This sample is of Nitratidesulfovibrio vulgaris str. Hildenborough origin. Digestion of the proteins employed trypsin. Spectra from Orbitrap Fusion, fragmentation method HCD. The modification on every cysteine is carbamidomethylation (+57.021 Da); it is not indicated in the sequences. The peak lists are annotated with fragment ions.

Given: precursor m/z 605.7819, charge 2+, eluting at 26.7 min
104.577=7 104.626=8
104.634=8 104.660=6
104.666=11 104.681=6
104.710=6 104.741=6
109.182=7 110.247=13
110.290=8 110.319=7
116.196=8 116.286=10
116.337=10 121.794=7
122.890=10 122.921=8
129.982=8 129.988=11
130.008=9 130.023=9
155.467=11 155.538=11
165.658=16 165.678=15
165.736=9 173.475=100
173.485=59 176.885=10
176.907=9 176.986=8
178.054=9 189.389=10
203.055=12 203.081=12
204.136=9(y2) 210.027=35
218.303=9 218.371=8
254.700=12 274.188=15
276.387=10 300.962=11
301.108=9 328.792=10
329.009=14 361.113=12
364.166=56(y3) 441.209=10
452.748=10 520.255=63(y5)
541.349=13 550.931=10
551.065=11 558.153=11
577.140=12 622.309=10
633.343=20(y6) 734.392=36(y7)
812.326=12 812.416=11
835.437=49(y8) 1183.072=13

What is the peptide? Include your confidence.
- GTGCTTIGVCGK: 99%